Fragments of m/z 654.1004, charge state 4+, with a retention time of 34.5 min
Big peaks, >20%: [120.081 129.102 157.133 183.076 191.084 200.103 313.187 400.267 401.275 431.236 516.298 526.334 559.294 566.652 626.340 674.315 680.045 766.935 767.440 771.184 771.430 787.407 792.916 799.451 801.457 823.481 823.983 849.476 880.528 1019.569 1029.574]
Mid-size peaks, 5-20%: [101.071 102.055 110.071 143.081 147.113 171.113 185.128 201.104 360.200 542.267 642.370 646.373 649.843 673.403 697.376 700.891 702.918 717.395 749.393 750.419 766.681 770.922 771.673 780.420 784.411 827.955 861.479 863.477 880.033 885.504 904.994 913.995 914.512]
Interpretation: KGQVLFQIDPRPFQATLDQAQGR
Estimated probability: 90%
Modifications: none; Monoisotopic mass: 2612.3823 Da; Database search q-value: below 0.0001; Protein match: Efflux transporter, RND family, MFP subunit (Amuc_2041, B2UP80); Protein's organism: Akkermansia muciniphila; Observed mass: 2612.372 Da; Stretches of unproven order: K1-L5, I8-D9, P10-Q14, Q21-R23
Identified fragments:
  101.071 Q immonium
  120.081 F immonium
  360.200 y3
  431.236 y4
  526.334 b5
  542.267 y5-NH3
  559.294 y5
  626.340 int(PRPFQ)
  649.843 parent-NH3⁴⁺
  673.403 b6
  674.315 y6
  697.376 int(PRPFQA)
  784.411 y14-NH3²⁺
  787.407 y7
  792.916 y14²⁺
  801.457 b7
  827.955 b14²⁺
  863.477 b15²⁺
  904.994 b16-H2O²⁺
  913.995 b16²⁺
  1029.574 b9

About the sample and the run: Sample origin: Akkermansia muciniphila ATCC BAA-835. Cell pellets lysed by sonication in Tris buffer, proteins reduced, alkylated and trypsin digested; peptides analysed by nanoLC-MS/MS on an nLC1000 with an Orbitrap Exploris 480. Sample details: strain: MucT (ATCC BAA-835); material: cells; medium: basal medium; treatment: vehicle control; time: 12 h. The peptides result from digestion with trypsin. Setup: Orbitrap Exploris 480, HCD.